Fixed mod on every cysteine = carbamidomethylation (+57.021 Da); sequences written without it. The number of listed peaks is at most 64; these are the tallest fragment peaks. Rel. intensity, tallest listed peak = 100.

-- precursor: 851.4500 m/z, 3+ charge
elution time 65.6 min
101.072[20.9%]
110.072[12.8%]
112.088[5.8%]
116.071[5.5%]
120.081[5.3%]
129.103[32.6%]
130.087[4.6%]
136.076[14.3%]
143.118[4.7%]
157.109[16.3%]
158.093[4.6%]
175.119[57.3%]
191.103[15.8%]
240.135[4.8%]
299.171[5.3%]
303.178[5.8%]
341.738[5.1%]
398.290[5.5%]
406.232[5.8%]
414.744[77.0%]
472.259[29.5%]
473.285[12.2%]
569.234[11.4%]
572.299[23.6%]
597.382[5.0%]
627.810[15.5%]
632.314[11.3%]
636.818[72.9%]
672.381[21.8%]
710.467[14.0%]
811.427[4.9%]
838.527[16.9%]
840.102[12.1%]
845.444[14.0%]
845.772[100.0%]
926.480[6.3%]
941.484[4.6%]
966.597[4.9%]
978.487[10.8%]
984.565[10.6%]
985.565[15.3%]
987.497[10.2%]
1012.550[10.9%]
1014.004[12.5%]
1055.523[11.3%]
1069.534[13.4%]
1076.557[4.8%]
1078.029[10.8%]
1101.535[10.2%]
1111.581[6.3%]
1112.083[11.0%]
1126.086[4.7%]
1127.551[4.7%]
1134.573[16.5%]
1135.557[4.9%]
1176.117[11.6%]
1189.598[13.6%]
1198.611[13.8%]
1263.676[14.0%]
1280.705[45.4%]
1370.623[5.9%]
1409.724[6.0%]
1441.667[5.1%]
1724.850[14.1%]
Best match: RKIQALQQQADEAEDRAQGLQR
Confidence: confident
Other candidates: n/a
PTMs: none
Chemical formula: C104H178N38O37
Intensity explained: 72%
Cleavages seen: 16 of 21
Protein: Tropomyosin alpha-4 chain (TPM4, P67936)
Protein's organism: Homo sapiens
Fragment annotation: 101.07 Imm-Q, 112.09 Imm-R-NH3, 157.11 y1-H2O, 158.09 y1-NH3, 175.12 y1, 299.17 int QGL, 303.18 y2, 398.29 b3, 406.23 y7-NH3 2+, 414.74 y7 2+, 472.26 y8 2+, 473.29 y4, 572.30 y10 2+, 597.38 b5, 627.81 y11-H2O 2+, 636.82 y11 2+, 672.38 y6, 710.47 b6, 838.53 b7, 845.44 p-H2O 3+, 845.77 p-NH3 3+, 926.48 y8-NH3, 966.60 b8, 978.49 y17 2+, 1014.00 y18 2+, 1055.52 y9-NH3, 1078.03 y19 2+, 1134.57 y20 2+, 1189.60 b21 2+, 1198.61 y21 2+, 1263.68 b11-NH3, 1280.71 b11, 1370.62 y12-NH3, 1441.67 y13-NH3, 1724.85 b15

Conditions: Sample organism: Homo sapiens. Peptides were generated by digestion with trypsin. MS/MS fragmentation: HCD.